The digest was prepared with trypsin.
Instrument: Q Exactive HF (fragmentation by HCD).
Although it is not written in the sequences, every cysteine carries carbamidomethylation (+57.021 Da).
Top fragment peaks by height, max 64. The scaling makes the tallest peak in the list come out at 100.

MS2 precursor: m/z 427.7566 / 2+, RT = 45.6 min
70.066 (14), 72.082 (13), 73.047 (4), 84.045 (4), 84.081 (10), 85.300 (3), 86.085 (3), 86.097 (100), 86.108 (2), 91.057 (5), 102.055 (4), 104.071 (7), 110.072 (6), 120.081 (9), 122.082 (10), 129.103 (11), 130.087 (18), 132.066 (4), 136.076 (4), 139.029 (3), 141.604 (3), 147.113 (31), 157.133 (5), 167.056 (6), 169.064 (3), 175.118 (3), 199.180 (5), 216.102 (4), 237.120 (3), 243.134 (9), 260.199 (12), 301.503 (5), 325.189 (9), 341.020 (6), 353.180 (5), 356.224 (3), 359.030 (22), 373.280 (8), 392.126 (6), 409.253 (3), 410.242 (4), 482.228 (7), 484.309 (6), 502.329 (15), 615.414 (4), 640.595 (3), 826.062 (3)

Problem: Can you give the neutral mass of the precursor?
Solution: The neutral mass is 853.499 Da, from (m/z − 1.00728) × 2.

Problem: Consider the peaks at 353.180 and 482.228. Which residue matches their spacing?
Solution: The spacing comes out at 129.048. That corresponds to glutamate (E), residue mass 129.043.

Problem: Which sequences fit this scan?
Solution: [Gln->pyro-Glu]-QGALELIK
Assignment confidence: confident, 99%
Next best: -

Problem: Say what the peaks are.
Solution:
84.05	a1
84.08	imm. K-NH3
86.10	imm. L/I
102.06	imm. E
129.10	y1-H2O
130.09	y1-NH3
147.11	y1
169.06	b2
260.20	y2
325.19	a4
353.18	b4
356.22	internal-LEL
373.28	y3
482.23	b5
484.31	y4-H2O
502.33	y4
615.41	y5

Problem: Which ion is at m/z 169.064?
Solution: The ion b2 accounts for m/z 169.064: the first 2 residues (QG), charge 1+.

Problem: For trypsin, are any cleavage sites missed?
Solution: Missed cleavages: none.

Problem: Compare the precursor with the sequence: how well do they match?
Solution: The error is +9.0 ppm relative to the theoretical m/z of 427.7527.